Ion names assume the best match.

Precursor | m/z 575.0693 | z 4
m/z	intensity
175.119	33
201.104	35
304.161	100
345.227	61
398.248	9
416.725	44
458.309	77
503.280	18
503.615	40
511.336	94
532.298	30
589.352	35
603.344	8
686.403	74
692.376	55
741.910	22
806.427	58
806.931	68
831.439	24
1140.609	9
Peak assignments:
511.336,b5
458.309,y4
686.403,y6
806.931,b15^2+i
345.227,y3
806.427,b15^2
692.376,b13^2
589.352,y5
175.119,y1
741.910,b14^2
1140.609,y10
398.248,b4
Rank 1: GRAIIPANINHPEVEPMIIGR (firm)
Elemental formula: C101H169N31O28S
Calculated monoisotopic mass: 2296.2474 Da
Precursor error: +0.3 ppm
Bond coverage: 10 of 20
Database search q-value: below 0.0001
Protein match: Phosphomethylpyrimidine synthase (thiC, Q88DA5)
Protein's organism: Pseudomonas putida
Observed mass: 2296.248 Da
Order not fixed by the main ion series: G1-I4, P6-H11, P12-E13, I19-G20

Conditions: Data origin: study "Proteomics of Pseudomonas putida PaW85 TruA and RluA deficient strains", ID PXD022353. Material from Pseudomonas putida KT2440 was analysed. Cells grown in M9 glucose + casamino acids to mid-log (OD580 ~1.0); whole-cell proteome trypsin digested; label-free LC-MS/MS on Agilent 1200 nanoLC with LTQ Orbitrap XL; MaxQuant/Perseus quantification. Conditions of this sample: strain: PaW85 (KT2440 isogenic); material: whole cells; genotype: wild type; medium: M9 glucose + casamino acids; time: mid-log phase. The digest was prepared with trypsin. Instrument: LTQ Orbitrap XL.